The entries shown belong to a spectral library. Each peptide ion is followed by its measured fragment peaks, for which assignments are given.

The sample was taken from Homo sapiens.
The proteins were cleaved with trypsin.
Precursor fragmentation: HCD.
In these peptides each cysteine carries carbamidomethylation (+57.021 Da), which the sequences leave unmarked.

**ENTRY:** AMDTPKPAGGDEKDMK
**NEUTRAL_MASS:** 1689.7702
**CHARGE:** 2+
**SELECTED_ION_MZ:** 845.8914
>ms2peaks
127.087|59
129.103|508 y1-H2O
147.113|58 y1
175.090|142 a2
203.085|71 b2
217.082|86 DT internal
226.156|850 PK internal
278.154|667 y2
318.111|151 b3
327.201|43 TPK internal
393.180|255 y3
419.160|146 b4
521.278|74 y4
524.747|56
527.213|43 PAGGDE internal
636.813|231 y12^2+
644.311|58 b6
650.318|259 y5
655.312|67
687.343|251 y13^2+
707.320|490 b14^2+
732.360|57
735.341|48
735.854|68 y14-H2O^2+
744.853|52 y14^2+
770.336|47
772.842|78 b15^2+
823.883|56
836.892|508 p-H2O^2+
869.410|44 b9
879.388|65 y8
901.375|62
1029.464|57 y10-H2O
1041.475|170 b11
1047.477|999 y10
1049.471|56
1272.637|290 y12
1298.595|51 b13
1299.612|72
1413.627|296 b14
//
Confidence in the match: high, 99%

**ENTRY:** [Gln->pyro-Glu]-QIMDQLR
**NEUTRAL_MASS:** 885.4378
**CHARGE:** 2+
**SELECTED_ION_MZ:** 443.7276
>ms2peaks
110.072|23
129.067|65
129.103|20
136.076|23
158.093|24 y1-NH3
175.120|252 y1
197.129|308 a2
201.070|35
219.081|34 MD-CO internal
225.124|37 b2
244.094|42 DQ internal
247.076|154 MD internal
264.102|13
271.178|35 y2-NH3
280.166|17
288.204|282 y2
323.158|15 y5-NH3^2+
324.147|20
331.670|33 y5^2+
356.165|112 b3
357.124|18
358.161|15
375.135|61 MDQ internal
381.230|15
398.252|38 y3-H2O
399.236|94 y3-NH3
416.264|465 y3
425.188|34
469.232|16
471.193|51 b4
488.218|14 IMDQ internal
496.254|16
513.281|41 y4-H2O
514.265|95 y4-NH3
531.291|999 y4
580.265|24
625.352|17
644.319|22 y5-H2O
662.332|253 y5
672.316|17
//
Confidence in the match: high, 99%